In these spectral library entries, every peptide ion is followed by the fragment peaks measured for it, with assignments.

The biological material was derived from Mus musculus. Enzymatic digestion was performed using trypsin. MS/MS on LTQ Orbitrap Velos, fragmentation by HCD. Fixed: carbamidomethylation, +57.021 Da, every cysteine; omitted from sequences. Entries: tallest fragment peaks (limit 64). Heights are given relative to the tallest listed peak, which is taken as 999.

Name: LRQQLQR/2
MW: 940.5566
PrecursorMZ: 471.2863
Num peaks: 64
70.066 215
72.081 160
75.518 30
84.045 74 imm Q-NH3
84.081 504
84.092 46
86.097 424 imm L/I
86.107 30
101.072 76 imm Q
101.108 36
102.056 48
110.072 94
112.088 82 imm R-NH3
113.072 36
115.087 72
116.071 68
120.081 44
122.081 56
129.102 999
129.123 53
130.087 82
136.077 81
141.103 44
143.117 30
147.113 114
154.087 62
158.094 91 y1-NH3+
169.098 61
171.111 29
172.097 50
173.129 55
175.119 410 y1+
176.120 29 y1+ isotope
186.124 62
193.098 60
197.128 44
211.146 31
220.498 38
226.118 54
253.166 145 b2-NH3+
267.118 38
268.141 41
270.193 61 b2+
276.883 38
286.152 54 y2-NH3+
289.160 35
303.175 43 y2+
317.163 35
336.130 35
342.166 69
372.874 31
376.195 200
392.195 31
416.254 38 y3+
454.259 29
477.526 32
487.236 45
505.235 189
526.309 113 b4+
611.399 47
633.333 52
655.713 29
672.372 81 y5+
767.451 36 b6+
How sure: 0.85

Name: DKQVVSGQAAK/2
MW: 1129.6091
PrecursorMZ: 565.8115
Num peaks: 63
84.045 25 imm Q-NH3
84.081 138 imm K-NH3
92.017 85
101.072 24 imm Q
101.107 17 imm K
103.022 29
110.073 24
115.022 51
122.082 129
123.988 18
129.102 285 y1-H2O+
130.087 45 y1-NH3+
136.077 28
142.033 20
143.017 24
147.113 59 y1+
158.092 26
160.042 140
161.026 35
174.005 29
175.119 125
176.022 22
178.053 999
184.110 25
192.014 21
196.066 21
200.140 32 y2-H2O+
205.098 25
209.093 37
210.025 85
218.151 45 y2+
222.125 19
226.118 121 b2-H2O+
227.112 18
229.053 33
234.026 36
244.130 74 b2+
245.031 29
246.079 97
252.911 28
262.056 31
273.123 31
289.185 47 y3+
321.153 25
335.909 19
336.037 52
338.179 23
344.157 20
353.066 80
354.176 45 b3-H2O+
370.825 31
372.188 76 b3+
388.838 70
406.846 24
415.200 24
471.272 23
474.263 37 y5+
501.282 21
547.278 35
548.269 37
561.302 73 y6+
660.371 85 y7+
759.442 37 y8+
How sure: 0.99

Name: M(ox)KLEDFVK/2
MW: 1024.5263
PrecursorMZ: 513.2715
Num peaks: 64
72.081 189 imm V
73.029 89
74.061 57
80.055 37
81.070 42
84.045 76 imm E-H2O
84.081 214 imm K-NH3
86.097 470 imm L/I
87.045 241
89.060 999
95.050 35
99.045 493
99.059 24
99.081 66
101.071 45
102.055 57 imm E
102.069 29
103.076 25
110.071 106
111.044 29
112.087 30
113.060 235
117.055 28
119.049 27
120.081 135 imm F
129.103 320 y1-H2O+
130.086 159 y1-NH3+
131.070 53
133.086 676
136.076 80
137.059 36
141.104 31
147.113 206 y1+
157.132 24
158.091 32
160.043 24
169.095 27
171.114 28
175.121 136
177.112 130
183.114 27
183.149 26
184.108 32
187.070 23
195.120 29
197.129 40
199.103 25
201.123 224
212.141 70 b2-CH4SO+
215.139 33
229.116 53
239.147 24
243.135 27
246.181 30 y2+
248.040 24
272.172 141
276.137 27 b2+
358.163 42
384.227 27
496.276 24
508.279 27 y4+
599.794 29
637.329 50 y5+
750.405 42 y6+
How sure: 0.99